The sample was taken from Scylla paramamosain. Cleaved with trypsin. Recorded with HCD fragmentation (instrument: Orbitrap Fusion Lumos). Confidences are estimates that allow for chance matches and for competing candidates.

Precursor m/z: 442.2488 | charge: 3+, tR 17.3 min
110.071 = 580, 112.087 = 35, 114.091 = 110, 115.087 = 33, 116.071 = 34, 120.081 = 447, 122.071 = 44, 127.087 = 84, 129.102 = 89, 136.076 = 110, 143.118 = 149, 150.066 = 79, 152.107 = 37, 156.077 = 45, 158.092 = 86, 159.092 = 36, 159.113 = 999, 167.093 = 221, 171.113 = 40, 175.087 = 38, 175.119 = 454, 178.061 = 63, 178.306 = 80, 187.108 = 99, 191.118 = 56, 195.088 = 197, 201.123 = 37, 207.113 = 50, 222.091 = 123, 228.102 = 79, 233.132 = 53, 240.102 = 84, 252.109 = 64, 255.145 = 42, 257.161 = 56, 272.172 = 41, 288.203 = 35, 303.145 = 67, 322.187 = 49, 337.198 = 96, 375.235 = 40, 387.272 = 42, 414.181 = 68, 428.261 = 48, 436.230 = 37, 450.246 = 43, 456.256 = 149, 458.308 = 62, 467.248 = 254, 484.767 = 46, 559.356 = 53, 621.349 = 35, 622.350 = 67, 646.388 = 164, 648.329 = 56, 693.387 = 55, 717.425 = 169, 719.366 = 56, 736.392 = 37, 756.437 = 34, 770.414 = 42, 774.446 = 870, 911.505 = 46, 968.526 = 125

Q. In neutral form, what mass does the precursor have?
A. 1323.725 Da, the result of (m/z minus 1.00728) times 3.

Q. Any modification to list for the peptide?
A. The answer is no.

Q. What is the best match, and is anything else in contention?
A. SVGIGHGASTALVR
P(correct): 99%

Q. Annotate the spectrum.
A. immonium H 110.071; immonium R-NH3 112.087; internal-GI-CO 143.118; y1-NH3 158.092; a2 159.113; internal-GH-CO 167.093; internal-GI 171.113; y1 175.119; b2 187.108; internal-GH 195.088; internal-GHG 252.109; y2-NH3 257.161; y3 387.272; y9++ 456.256; y4 458.308; y10++ 484.767; y5 559.356; y6 646.388; y7 717.425; y8-H2O 756.437; y8 774.446; y9 911.505; y10 968.526

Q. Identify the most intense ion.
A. The peak at m/z 159.113 belongs to a2, i.e. the first 2 residues (SV), charge 1+, minus CO.